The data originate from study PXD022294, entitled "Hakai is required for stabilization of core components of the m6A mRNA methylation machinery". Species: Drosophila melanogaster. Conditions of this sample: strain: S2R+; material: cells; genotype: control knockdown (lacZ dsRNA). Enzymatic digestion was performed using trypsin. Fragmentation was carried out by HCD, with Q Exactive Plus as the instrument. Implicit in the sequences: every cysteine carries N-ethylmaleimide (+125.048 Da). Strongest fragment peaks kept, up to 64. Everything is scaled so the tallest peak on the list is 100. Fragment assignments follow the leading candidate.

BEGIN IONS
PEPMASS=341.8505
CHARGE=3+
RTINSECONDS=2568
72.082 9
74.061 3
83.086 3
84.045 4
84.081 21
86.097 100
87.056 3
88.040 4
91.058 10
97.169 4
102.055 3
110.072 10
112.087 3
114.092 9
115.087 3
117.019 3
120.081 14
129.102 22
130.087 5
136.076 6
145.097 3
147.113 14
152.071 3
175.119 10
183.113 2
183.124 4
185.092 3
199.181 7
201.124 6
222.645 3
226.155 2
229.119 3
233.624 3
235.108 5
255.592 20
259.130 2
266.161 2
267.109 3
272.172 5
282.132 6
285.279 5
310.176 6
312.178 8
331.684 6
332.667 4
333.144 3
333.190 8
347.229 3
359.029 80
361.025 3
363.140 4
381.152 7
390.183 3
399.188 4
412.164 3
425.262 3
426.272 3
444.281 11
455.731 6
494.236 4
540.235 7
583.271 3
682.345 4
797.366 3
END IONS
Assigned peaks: y1 2+ = 74.061, K-NH3 immonium = 84.081, L/I immonium = 86.097, N immonium = 87.056, D immonium = 88.040, H immonium = 110.072, F immonium = 120.081, y1-H2O = 129.102, y1-NH3 = 130.087, y1 = 147.113, a2 = 199.181, y2-H2O = 266.161, y6-H2O 2+ = 390.183, y6 2+ = 399.188, y7 2+ = 455.731, y5 = 682.345, y6 = 797.366
Top hit: IIDFNHHK
Posterior probability: 0.99
Elemental formula: C47H70N14O12
Calculated monoisotopic mass: 1022.5298 Da
Error: -0.1 ppm
Cleavages seen: 4 of 7
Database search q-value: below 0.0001
From protein: RecQ-like DNA helicase Blm (Blm, Q9VGI8)
Order not shown by the fragments: F4-H7